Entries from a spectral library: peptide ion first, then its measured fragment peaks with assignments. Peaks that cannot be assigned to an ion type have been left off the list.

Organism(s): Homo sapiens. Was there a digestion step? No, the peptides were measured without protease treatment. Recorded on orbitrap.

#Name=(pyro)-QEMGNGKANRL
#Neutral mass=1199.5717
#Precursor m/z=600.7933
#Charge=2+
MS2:
213.088=13% [a2]
241.083=16% [b2]
271.177=6% [y2-NH3]
288.205=9% [y2]
301.190=5% [y5++]
303.114=10% [int MGN]
329.704=10% [y6++]
354.113=9% [b3-H2O]
360.134=6% [int MGNG]
372.123=27% [b3]
378.211=7% [y7-NH3++]
386.726=12% [y7++]
402.248=22% [y3]
429.144=7% [b4]
472.244=7% [y9-NH3++]
473.285=90% [y4]
535.247=13% [b10++]
591.788=5% [precursor-H2O++]
592.282=15% [precursor-NH3++]
641.372=8% [y6-NH3]
658.402=99% [y6]
755.417=21% [y7-NH3]
772.446=30% [y7]
812.441=70% [y8-NH3]
829.467=100% [y8]
943.475=8% [y9-NH3]
960.510=33% [y9]
Confidence: high

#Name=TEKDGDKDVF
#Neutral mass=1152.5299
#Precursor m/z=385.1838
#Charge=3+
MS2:
120.081=100% [Imm-F]
166.087=31% [y1]
203.103=14% [a2]
213.087=3% [b2-H2O]
231.098=4% [b2]
416.179=8% [int KDGD]
462.226=1% [y8++]
474.218=1% [b4]
628.256=1% [b6-H2O]
646.271=1% [b6]
795.351=2% [y7]
871.376=9% [b8-H2O]
889.385=9% [b8]
Confidence: high

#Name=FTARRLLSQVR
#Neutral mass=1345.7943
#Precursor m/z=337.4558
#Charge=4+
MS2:
120.081=100% [Imm-F]
158.093=4% [y1-NH3]
175.120=13% [y1]
274.188=8% [y2]
385.220=8% [y3-NH3]
402.247=3% [y3]
427.763=1% [y7-NH3++]
436.273=1% [y7++]
472.252=8% [y4-NH3]
485.295=5% [int TARR]
489.279=11% [y4]
585.336=1% [y5-NH3]
602.364=4% [y5]
632.363=5% [b5]
715.438=2% [y6]
830.538=4% [a7]
858.527=2% [b7]
917.571=4% [a8]
945.562=3% [b8]
1010.621=5% [y8-NH3]
1073.623=2% [b9]
1081.660=23% [y9-NH3]
1098.687=12% [y9]
1182.708=49% [y10-NH3]
1199.735=67% [y10]
Confidence: high

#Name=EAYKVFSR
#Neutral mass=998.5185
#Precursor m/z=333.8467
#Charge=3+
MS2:
120.081=64% [Imm-F]
136.076=88% [Imm-Y]
158.093=11% [y1-NH3]
173.092=5% [a2]
175.119=25% [y1]
207.113=12% [int AY-CO]
219.150=3% [int VF-CO]
235.109=4% [int AY]
237.621=3% [b4-H2O++]
244.141=2% [y2-H2O]
245.125=14% [y2-NH3]
247.145=6% [int VF]
262.152=53% [y2]
292.166=21% [int YK]
391.208=6% [y3-H2O]
391.236=2% [int YKV]
392.193=8% [y3-NH3]
400.226=3% [y6++]
409.220=85% [y3]
474.236=2% [b4-H2O]
491.264=2% [y4-NH3]
508.289=100% [y4]
573.304=16% [b5-H2O]
619.358=13% [y5-NH3]
636.384=45% [y5]
Confidence: high

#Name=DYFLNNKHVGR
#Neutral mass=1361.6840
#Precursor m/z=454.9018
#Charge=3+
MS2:
120.081=69% [Imm-F]
136.076=55% [Imm-Y]
175.119=10% [y1]
228.135=5% [int LN]
229.094=3% [int NN]
232.141=15% [y2]
233.165=21% [int FL-CO]
234.638=4% [y4++]
237.136=3% [int HV]
243.146=3% [int NK]
251.103=100% [a2]
261.088=2% [b2-H2O]
261.160=6% [int FL]
279.099=7% [b2]
298.686=2% [y5++]
331.210=21% [y3]
342.177=2% [int LNN]
375.204=2% [int FLN]
468.269=54% [y4]
579.338=2% [y5-NH3]
596.364=18% [y5]
693.382=5% [y6-NH3]
710.407=31% [y6]
807.422=26% [y7-NH3]
824.450=62% [y7]
920.507=10% [y8-NH3]
937.536=29% [y8]
1067.576=8% [y9-NH3]
1084.604=15% [y9]
Confidence: high